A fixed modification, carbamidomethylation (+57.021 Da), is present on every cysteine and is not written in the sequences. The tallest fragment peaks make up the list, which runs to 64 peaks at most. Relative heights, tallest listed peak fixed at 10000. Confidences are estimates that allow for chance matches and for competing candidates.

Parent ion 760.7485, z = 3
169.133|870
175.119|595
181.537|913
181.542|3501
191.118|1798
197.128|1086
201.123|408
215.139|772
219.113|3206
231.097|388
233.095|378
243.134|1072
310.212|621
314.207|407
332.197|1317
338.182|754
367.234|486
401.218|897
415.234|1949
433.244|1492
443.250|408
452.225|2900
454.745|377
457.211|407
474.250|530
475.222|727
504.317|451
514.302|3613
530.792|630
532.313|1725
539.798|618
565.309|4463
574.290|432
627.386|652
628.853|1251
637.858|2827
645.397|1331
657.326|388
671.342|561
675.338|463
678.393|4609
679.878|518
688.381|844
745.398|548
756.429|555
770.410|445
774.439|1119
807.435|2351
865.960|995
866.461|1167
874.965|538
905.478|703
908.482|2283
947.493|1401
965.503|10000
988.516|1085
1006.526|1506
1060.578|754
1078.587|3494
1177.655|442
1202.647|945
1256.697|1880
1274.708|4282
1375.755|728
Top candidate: AFITVLEMTPVLGTEIINYR, 99%
PTMs: none | Chemical formula: C105H170N24O30S | Theoretical neutral mass: 2279.2235 Da | Precursor error: +0.1 ppm | Explained intensity: 90% | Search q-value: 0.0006 | From protein: Gephyrin (GPHN, Q9NQX3) | Location: 329-348 | Order not fixed by the main ion series: A1-F2
Peak annotations:
y(1) +R 175.119
y(2) +Y 338.182
y(3) +N 452.225
y(4) +I 565.309
y(5) +I 678.393
y(6) +E 807.435
y(7) +T 908.482
y(7)++ 454.745
y(8) +G 965.503
y(9) +L 1078.587
y(9)++ 539.798
y(10) +V 1177.655
y(11) +P 1274.708
y(11)++ 637.858
y(12) +T 1375.755
y(12)++ 688.381
y(15)++ +LEM 874.965
b(2) +AF 219.113
b(3) +I 332.197
b(4) +T 433.244
b(5) +V 532.313
b(6) +L 645.397
b(7) +E 774.439
b(8) +M 905.478
b(9) +T 1006.526
b(11) +PV 1202.647
y(8)-H2O 947.493
y(8)-H2O++ 474.250
y(9)-H2O 1060.578
y(9)-H2O++ 530.792
y(11)-H2O 1256.697
y(11)-H2O++ 628.853
y(15)-H2O++ 865.960
b(4)-H2O 415.234
b(5)-H2O 514.302
b(6)-H2O 627.386
b(7)-H2O 756.429
b(9)-H2O 988.516
a(2) 191.118
a(5) 504.317
int PV-CO 169.133
int PV 197.128
int TV 201.123
int IT 215.139
int TE 231.097
int MT 233.095
int LE 243.134
int PVL 310.212
int ITV 314.207
int PVLG 367.234
int TVLE 443.250
int LEMT 475.222
y(15)-H2O++ M+1 866.461

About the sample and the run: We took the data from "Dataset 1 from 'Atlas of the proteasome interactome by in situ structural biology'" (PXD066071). Origin (species): Homo sapiens. Sample details: treatment: in situ SDA crosslinking with UV; fraction: SEC fraction 6. Peptides were produced with trypsin as the protease. Recorded on Orbitrap Eclipse.